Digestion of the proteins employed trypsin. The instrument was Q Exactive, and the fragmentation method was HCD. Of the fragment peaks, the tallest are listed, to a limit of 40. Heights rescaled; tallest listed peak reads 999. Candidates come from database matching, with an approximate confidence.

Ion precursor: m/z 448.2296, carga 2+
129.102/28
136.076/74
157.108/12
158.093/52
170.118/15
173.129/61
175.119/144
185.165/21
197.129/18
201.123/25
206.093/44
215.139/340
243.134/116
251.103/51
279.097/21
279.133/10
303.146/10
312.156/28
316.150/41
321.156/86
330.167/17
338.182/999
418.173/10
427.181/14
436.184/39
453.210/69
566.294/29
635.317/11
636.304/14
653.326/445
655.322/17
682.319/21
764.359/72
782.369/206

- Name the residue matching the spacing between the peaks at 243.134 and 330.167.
  Delta = 87.033; match: serine (S) (residue mass 87.032).

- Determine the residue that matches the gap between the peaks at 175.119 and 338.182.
  Here the gap is 163.063, a match for tyrosine (Y) with its residue mass of 163.063.

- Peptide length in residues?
  Its length is 7 residues.

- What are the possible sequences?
  IESIDYR (confidence 0.99)

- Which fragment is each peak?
  175.119 = y1, 338.182 = y2, 453.210 = y3, 566.294 = y4, 653.326 = y5, 782.369 = y6, 243.134 = b2, 330.167 = b3, 157.108 = y1-H2O, 158.093 = y1-NH3, 321.156 = y2-NH3, 436.184 = y3-NH3, 635.317 = y5-H2O, 636.304 = y5-NH3, 764.359 = y6-H2O, 312.156 = b3-H2O, 215.139 = a2, 173.129 = SI-CO internal, 201.123 = SI internal, 251.103 = DY-CO internal, 279.097 = DY internal, 316.150 = SID internal, 136.076 = immonium Y

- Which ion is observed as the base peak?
  The peak at m/z 338.182 is y2: the last 2 residues (YR), charge 1+.

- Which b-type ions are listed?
  b2 and b3.

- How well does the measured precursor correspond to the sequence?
  The mass error is -0.1 ppm, as the calculated m/z is 448.2296.

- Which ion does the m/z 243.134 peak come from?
  The m/z 243.134 peak is b2, meaning the first 2 residues (IE), charge 1+.